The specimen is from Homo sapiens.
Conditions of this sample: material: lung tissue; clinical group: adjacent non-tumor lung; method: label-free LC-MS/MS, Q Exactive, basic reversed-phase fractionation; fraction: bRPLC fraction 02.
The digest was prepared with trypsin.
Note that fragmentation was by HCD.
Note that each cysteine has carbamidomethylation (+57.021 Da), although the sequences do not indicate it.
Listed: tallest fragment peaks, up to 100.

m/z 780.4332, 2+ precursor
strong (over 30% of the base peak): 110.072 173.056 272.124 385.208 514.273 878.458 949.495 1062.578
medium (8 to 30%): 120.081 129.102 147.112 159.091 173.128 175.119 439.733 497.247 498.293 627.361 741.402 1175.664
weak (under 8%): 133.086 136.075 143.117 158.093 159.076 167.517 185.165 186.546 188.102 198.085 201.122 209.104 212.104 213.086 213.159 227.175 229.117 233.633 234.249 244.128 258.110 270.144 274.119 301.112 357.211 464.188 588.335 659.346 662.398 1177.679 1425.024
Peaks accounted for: 175.119 is y1, 514.273 is y4, 627.361 is y5, 741.402 is y6, 878.458 is y7, 439.733 is y7^2+, 949.495 is y8, 1062.578 is y9, 1175.664 is y10, 588.335 is y10^2+, 173.056 is b1, 272.124 is b2, 385.208 is b3, 498.293 is b4, 158.093 is y1-NH3, 497.247 is y4-NH3, 244.128 is a2, 357.211 is a3, 185.165 is VL-CO internal, 209.104 is AH internal, 213.159 is VL internal, 227.175 is LL internal, 110.072 is imm. H
Possible peptides:
1) [Carbamyl]-EVLLLAHNLPQNR (0.99)
Modified residues: carbamylation on the N-terminus; Molecular formula: C68H114N22O20; Theoretical neutral mass: 1558.8580 Da; Matched intensity: 76%; Bond coverage: 10 of 12; Protein's organism: Homo sapiens; Order taken from the database: P10-N12